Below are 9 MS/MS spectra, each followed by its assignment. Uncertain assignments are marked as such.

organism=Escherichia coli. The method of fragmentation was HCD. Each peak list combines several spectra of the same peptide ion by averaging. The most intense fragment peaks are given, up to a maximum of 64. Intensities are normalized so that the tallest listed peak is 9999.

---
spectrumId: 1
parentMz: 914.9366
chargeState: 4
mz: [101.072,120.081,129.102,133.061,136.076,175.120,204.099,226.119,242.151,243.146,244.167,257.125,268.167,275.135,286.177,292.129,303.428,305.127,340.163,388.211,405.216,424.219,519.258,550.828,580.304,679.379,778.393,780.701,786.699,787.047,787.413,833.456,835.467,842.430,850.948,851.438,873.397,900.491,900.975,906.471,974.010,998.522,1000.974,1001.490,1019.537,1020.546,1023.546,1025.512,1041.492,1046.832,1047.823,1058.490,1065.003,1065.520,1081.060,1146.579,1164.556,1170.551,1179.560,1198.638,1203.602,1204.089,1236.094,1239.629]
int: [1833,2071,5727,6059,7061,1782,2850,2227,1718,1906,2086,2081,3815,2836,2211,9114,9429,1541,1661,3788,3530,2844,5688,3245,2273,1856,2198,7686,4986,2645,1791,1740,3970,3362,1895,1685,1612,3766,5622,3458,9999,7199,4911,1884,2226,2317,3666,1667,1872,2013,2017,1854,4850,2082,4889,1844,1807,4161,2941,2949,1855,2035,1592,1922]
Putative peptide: YQLNPQGM[Oxidation]DTSNMDVFVQQYADTVKYLSEKK
Probability correct: 80%
Alternative assignments: YQLNPQGMDTSNM[Oxidation]DVFVQQYADTVKYLSEKK (confidence 5%)
The fragments leave the site open.
From protein: Thiol:disulfide interchange protein DsbA (dsbA, P0AEG4)
Identified fragments under the best match: 101.07: imm Q, 120.08: imm F, 129.10: y1-H2O, 136.08: imm Y, 292.13: b2, 340.16: NPQ internal, 405.22: b3, 519.26: b4, 778.39: y13-NH3++, 842.43: y14-NH3++, 850.95: y14++, 851.44: y14++ iso1, 900.49: y15++, 974.01: y16++, 1023.55: y17++, 1046.83: y27+++, 1081.06: y18++, 1146.58: y19++, 1203.60: y20++, 1204.09: y20++ iso1

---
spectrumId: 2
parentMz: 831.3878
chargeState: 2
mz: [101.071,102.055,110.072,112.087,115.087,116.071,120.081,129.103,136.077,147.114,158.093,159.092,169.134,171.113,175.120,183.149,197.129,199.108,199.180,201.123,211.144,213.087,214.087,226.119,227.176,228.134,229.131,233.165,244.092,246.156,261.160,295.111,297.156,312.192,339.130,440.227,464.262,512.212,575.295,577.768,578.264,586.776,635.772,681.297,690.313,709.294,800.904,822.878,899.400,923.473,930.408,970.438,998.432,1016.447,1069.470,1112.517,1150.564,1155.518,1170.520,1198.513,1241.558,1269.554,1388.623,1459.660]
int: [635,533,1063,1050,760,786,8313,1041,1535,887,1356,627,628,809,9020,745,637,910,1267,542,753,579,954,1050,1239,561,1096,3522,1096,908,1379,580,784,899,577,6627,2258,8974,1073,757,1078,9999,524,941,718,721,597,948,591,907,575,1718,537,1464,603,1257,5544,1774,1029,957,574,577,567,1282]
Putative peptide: FLNDPQAFNEAFAR + a sodium ion in place of a proton (+21.982 Da) (site open)
Probability correct: 99%
From protein: Catalase-peroxidase (katG, P13029)
Identified fragments: 101.07: imm Q, 102.06: imm E, 112.09: imm R-NH3, 120.08: imm F, 158.09: y1-NH3, 175.12: y1, 226.12: PQ internal, 228.13: LN internal, 229.13: y2-NH3, 233.17: a2, 244.09: NE internal, 246.16: y2, 261.16: b2, 297.16: PQA internal, 464.26: y4, 512.21: b4, 575.30: y5-H2O, 635.77: y11-NH3++, 822.88: precursor-NH3++, 1069.47: b9, 1150.56: y10, 1170.52: a10, 1198.51: b10, 1241.56: a11, 1269.55: b11

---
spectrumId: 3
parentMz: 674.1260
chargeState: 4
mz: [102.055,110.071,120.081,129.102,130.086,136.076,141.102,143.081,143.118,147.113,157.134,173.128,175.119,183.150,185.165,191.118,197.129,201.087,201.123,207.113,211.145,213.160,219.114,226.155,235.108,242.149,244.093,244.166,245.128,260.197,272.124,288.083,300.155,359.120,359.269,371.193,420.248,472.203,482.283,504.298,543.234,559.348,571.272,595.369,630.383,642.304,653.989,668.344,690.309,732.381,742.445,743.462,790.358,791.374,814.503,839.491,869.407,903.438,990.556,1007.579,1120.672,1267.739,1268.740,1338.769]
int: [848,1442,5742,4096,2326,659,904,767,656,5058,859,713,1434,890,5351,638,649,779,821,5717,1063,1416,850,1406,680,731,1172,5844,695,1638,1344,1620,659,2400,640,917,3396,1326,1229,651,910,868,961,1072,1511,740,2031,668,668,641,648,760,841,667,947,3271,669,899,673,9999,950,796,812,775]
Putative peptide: GGM[Oxidation]RVRLVDNGAIAFIPAPFLHAVR
Probability correct: 90%
Formula: C122H197N37O30S; From protein: Exoribonuclease 2 (rnb, P30850); Order not fixed by the main ion series: G1-I13, P17-A18, H22-V24
Identified fragments: 110.07: imm H, 120.08: imm F, 175.12: y1, 201.09: b4-NH3++, 242.15: GAI internal, 420.25: y7++, 482.28: y4, 504.30: y9++, 595.37: y5, 742.45: y6, 839.49: y7, 990.56: y9-NH3, 1007.58: y9, 1120.67: y10, 1267.74: y11, 1268.74: y11 iso1, 1338.77: y12

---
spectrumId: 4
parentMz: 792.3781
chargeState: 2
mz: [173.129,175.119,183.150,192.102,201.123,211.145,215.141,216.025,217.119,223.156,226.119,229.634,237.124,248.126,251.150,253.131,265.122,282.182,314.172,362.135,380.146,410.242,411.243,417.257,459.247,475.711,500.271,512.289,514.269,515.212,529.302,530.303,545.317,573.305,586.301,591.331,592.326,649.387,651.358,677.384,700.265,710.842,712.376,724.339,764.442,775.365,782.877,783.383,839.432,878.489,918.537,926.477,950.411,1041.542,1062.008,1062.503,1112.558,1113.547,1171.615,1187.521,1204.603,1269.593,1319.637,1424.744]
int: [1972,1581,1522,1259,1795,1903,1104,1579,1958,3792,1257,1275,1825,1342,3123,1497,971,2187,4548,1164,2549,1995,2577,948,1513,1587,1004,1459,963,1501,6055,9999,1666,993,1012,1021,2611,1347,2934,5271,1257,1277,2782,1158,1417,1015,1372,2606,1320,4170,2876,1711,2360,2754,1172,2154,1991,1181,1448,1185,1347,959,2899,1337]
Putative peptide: YTDYYNLAYNKR
Probability correct: 99%
Formula: C73H102N18O22; Order not fixed by the main ion series: A8-Y9, N10-K11
Identified fragments: 175.12: y1, 237.12: a2, 265.12: b2, 362.14: b3-H2O, 380.15: b3, 417.26: y3, 651.36: y5, 710.84: y11++, 764.44: y6, 783.38: precursor-H2O++, 878.49: y7, 1041.54: y8, 1204.60: y9, 1319.64: y10

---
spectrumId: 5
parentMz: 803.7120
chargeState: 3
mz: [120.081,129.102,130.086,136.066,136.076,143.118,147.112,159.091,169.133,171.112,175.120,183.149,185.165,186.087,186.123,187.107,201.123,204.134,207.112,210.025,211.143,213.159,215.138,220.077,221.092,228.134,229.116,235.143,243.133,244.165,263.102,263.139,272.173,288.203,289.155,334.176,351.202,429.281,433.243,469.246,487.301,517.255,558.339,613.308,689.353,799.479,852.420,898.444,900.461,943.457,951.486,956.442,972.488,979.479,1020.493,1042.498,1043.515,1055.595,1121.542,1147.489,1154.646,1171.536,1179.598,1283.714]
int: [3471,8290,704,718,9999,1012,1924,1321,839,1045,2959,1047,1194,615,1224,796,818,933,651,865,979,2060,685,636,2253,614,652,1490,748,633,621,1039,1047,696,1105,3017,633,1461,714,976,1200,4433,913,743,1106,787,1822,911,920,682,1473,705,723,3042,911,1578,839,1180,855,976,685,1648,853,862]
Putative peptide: YGLYVVDEAN[Deamidated]IETHGMVPMNR
Probability correct: 90%
Formula: C105H161N27O34S2; From protein: Beta-galactosidase (lacZ, P00722); Order not fixed by the main ion series: Y1-G2, Y4-I11, T13-V17, P18-N20
Identified fragments: 136.08: imm Y, 175.12: y1, 221.09: b2, 334.18: b3, 433.24: GLYV internal, 517.26: y4, 1042.50: y9, 1043.52: y9 iso1, 1171.54: y10

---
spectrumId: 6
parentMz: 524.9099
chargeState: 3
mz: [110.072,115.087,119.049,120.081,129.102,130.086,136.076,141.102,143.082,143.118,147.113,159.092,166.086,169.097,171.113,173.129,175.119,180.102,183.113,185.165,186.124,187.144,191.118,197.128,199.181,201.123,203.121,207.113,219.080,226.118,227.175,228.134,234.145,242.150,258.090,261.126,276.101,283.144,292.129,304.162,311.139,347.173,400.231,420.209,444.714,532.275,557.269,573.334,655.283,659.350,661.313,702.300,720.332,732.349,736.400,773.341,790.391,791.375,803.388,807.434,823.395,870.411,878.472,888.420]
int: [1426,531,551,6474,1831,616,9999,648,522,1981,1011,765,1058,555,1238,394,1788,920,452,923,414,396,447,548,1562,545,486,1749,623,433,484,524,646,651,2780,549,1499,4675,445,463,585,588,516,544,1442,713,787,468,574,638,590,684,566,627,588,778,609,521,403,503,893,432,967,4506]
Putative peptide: YFGSMVPAYHGESK
Probability correct: 99%
Formula: C72H101N17O21S; From protein: Bifunctional purine biosynthesis protein PurH (purH, P15639); Order not fixed by the main ion series: Y1-F2, G3-V6, G11-E12
Identified fragments: 110.07: imm H, 120.08: imm F, 129.10: y1-H2O, 130.09: y1-NH3, 136.08: imm Y, 141.10: PA-CO internal, 147.11: y1, 169.10: PA internal, 197.13: VP internal, 219.08: SM internal, 234.15: y2, 258.09: GSM-H2O internal, 276.10: GSM internal, 283.14: a2, 292.13: FGS internal, 311.14: b2, 420.21: y4, 444.71: y8++, 557.27: y5, 655.28: PAYHGE internal, 720.33: y6, 791.38: y7, 870.41: y8-H2O, 888.42: y8

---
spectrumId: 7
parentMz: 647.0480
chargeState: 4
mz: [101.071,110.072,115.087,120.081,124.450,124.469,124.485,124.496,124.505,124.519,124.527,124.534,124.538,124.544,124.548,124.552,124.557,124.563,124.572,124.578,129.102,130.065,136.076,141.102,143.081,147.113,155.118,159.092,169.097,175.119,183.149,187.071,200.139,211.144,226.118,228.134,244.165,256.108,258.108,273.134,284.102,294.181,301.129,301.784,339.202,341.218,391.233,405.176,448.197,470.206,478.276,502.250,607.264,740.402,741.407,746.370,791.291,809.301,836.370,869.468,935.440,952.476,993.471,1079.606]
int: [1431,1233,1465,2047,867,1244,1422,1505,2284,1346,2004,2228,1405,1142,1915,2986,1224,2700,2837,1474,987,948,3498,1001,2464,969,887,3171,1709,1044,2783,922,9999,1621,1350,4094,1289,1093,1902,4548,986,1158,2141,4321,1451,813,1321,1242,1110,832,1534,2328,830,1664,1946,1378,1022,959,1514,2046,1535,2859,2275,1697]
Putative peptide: YHFC[Carbamidomethyl]GGSLIN[Deamidated]SQWVVSAAHC[Carbamidomethyl]YK
Probability correct: 85%
Alternative assignments: YHFC[Carbamidomethyl]GGSLINSQ[Deamidated]WVVSAAHC[Carbamidomethyl]YK (confidence 5%)
The fragments leave the site open.
Formula: C116H165N31O33S2; Order not fixed by the main ion series: Y1-H2, C4-S7, L8-V14, S16-A18, C20-Y21
Identified fragments under the best match: 101.07: imm Q, 110.07: imm H, 120.08: imm F, 129.10: y1-H2O, 136.08: imm Y, 147.11: y1, 159.09: imm W, 273.13: a2, 301.13: b2, 448.20: b3, 470.21: y3, 607.26: y4, 791.29: b7-H2O, 809.30: b7, 836.37: y7, 935.44: y8

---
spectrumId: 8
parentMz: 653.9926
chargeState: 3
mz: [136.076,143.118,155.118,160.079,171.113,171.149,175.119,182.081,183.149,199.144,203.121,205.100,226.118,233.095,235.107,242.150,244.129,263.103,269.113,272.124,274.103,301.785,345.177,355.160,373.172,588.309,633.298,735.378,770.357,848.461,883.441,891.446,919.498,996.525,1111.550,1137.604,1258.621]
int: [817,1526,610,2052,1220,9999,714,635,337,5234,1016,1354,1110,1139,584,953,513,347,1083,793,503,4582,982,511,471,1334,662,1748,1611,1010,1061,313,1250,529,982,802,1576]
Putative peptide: VVMTN[Deamidated]GVFDILHAGHVSY
Probability correct: 99%
Formula: C89H134N22O26S; From protein: Bifunctional protein HldE (hldE, P76658); Order not fixed by the main ion series: M3-V7, A13-V16
Identified fragments: 136.08: imm Y, 171.15: a2, 182.08: y1, 199.14: b2, 205.10: MT-CO internal, 233.10: MT internal, 235.11: FD-CO internal, 263.10: FD internal, 269.11: y2, 272.12: N[Deamidated]GV internal, 274.10: TN[Deamidated]G internal, 373.17: TN[Deamidated]GV internal, 633.30: y6, 770.36: y7, 883.44: y8, 996.53: y9, 1111.55: y10, 1258.62: y11

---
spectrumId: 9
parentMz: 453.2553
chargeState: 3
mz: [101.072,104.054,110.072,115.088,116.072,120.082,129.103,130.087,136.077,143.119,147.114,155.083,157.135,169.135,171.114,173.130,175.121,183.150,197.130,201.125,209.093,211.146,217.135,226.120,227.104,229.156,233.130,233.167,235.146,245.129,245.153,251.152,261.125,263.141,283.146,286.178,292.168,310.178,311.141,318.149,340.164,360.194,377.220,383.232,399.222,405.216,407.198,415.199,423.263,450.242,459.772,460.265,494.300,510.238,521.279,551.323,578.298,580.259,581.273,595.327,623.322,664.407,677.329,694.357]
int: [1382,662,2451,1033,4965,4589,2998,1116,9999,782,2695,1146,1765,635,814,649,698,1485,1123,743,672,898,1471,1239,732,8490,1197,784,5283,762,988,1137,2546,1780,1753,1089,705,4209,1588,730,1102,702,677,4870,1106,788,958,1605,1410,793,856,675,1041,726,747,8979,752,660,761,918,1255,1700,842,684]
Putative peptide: YFLAAGAIGALYK
Probability correct: 99%
Formula: C67H100N14O16; From protein: L-serine dehydratase TdcG (tdcG, P42630); Order not fixed by the main ion series: Y1-F2, L3-G6
Identified fragments: 120.08: imm F, 129.10: y1-H2O, 130.09: y1-NH3, 136.08: imm Y, 147.11: y1, 283.15: a2, 292.17: y2-H2O, 310.18: y2, 311.14: b2, 405.22: GALY internal, 423.26: y3, 494.30: y4, 551.32: y5, 595.33: a6, 623.32: b6, 664.41: y6, 694.36: b7